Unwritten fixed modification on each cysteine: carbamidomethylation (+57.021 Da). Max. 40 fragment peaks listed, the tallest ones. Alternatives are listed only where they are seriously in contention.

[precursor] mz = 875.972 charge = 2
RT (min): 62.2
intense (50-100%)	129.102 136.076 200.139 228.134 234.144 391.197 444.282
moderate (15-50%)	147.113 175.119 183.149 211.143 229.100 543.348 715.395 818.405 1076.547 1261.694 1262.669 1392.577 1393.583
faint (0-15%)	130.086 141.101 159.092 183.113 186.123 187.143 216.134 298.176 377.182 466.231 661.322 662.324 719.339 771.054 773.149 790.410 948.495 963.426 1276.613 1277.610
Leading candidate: NLYVGKDFVGDVPLSK (99%)
Elemental formula: C81H127N19O24
Calculated mass: 1749.9301 Da
Explained intensity: 73%
Cleavages seen: 10 of 15
Protein: Mitochondrial uncoupling protein 1 (PUMP1, O81845)
Location: 101-116
Organism: Arabidopsis thaliana
Order not shown by the fragments: N1-L2, G5-K6, F8-V9, G10-D11, P13-L14
Fragment ions: y1-H2O at 129.10, y1-NH3 at 130.09, Y immonium at 136.08, y1 at 147.11, internal PL-CO at 183.15, internal GK at 186.12, a2 at 200.14, internal PL at 211.14, y2-H2O at 216.13, b2 at 228.13, y2 at 234.14, internal PLS at 298.18, b3 at 391.20, y4 at 444.28, y5 at 543.35, y7 at 715.40, b7 at 790.41, y10 at 1076.55, y12 at 1261.69

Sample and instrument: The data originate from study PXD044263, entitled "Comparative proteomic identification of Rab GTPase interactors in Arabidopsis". The sample originates from Arabidopsis thaliana. Experimental condition: strain: Col-0; material: roots; treatment: naphthyl acetic acid; dose: 5 µM; time: 3 days after treatment (17 days growth); medium: 0.3x Murashige and Skoog, 1% sucrose, liquid; extract: anti-GFP co-immunoprecipitation of crosslinked microsomes. The digestion used trypsin. Measurements were performed with Q Exactive as the instrument.